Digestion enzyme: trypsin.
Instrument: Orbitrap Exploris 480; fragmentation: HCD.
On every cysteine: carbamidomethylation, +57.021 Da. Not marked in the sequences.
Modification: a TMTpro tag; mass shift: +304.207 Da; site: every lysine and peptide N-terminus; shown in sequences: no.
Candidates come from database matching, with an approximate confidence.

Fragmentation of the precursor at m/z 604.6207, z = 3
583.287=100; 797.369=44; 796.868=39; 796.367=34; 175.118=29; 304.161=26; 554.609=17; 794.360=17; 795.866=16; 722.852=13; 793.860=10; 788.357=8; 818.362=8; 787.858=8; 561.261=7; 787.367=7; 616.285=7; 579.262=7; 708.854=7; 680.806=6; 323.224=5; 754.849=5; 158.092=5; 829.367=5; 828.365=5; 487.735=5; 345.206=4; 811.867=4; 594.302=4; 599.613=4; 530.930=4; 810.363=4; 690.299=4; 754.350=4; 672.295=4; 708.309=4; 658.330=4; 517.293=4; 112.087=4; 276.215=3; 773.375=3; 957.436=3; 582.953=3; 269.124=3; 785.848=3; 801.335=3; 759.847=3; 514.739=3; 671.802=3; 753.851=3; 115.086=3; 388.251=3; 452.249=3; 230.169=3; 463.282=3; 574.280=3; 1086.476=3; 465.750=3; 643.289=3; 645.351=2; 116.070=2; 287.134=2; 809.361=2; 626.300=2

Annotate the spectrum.
175.118 → y1+ +R
304.161 → y2+ +E
561.261 → y4+ +QE
690.299 → y5+ +E
818.362 → y6+ +Q
487.735 → y7++ +R
616.285 → y9++ +QE
680.806 → y10++ +E
452.249 → b1+ +M[+15.9949]
626.300 → b7++
754.849 → b9++ +QE
158.092 → y1-NH3+
287.134 → y2-NH3+
672.295 → y5-H2O+
801.335 → y6-NH3+
957.436 → y7-NH3+
1086.476 → y8-NH3+
671.802 → y10-H2O++
517.293 → b2-CH4SO+
645.351 → b3-CH4SO+
810.363 → b10-H2O++
583.287 → p-CH4SO+++
112.087 → R-NH3 immonium

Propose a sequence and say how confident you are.
M[+15.9949]EQERQEQEER (prob. 99%)

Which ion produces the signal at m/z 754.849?
The peak at m/z 754.849 is assigned to b9++, which represents the first 9 residues (MEQERQEQE), charge 2+.